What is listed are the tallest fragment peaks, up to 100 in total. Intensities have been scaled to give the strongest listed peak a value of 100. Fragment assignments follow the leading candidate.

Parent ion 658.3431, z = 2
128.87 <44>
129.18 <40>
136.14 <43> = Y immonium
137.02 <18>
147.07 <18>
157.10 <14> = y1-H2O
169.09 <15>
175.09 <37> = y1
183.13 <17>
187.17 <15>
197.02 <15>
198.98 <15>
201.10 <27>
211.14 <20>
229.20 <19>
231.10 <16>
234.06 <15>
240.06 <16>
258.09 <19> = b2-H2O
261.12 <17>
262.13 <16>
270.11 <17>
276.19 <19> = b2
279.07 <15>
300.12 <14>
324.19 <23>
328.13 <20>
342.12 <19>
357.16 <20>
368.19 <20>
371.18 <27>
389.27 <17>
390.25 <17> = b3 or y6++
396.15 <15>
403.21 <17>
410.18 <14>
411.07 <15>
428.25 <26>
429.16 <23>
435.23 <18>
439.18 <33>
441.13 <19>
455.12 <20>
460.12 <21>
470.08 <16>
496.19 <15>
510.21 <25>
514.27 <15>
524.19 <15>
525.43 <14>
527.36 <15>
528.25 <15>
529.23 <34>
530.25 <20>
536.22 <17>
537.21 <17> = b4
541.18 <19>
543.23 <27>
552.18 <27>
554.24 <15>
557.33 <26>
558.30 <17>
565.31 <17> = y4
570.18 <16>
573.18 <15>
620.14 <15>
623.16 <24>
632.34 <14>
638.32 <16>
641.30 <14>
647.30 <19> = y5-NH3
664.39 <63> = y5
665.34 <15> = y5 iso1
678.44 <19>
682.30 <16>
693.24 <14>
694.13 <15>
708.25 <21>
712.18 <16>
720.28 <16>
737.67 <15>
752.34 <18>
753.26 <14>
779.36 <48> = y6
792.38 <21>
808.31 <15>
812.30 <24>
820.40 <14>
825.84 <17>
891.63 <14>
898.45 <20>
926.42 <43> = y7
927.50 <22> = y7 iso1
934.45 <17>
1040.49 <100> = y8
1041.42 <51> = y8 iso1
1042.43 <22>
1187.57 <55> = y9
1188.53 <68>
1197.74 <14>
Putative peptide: KFNFDVNYLR
Posterior probability: 0.99
Lower-ranked matches: -
Modifications: none
Elemental formula: C62H90N16O16
Error: -0.3 ppm
Share of listed intensity explained: 27%
Bonds covered: 7 of 9
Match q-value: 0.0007
Observed mass: 1314.672 Da

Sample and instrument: The analysed material came from Trichodesmium erythraeum IMS101. Experimental condition: strain: IMS101. Digested with trypsin. MS/MS acquired on Orbitrap Fusion. Expect fragment mass errors of up to 0.5 m/z.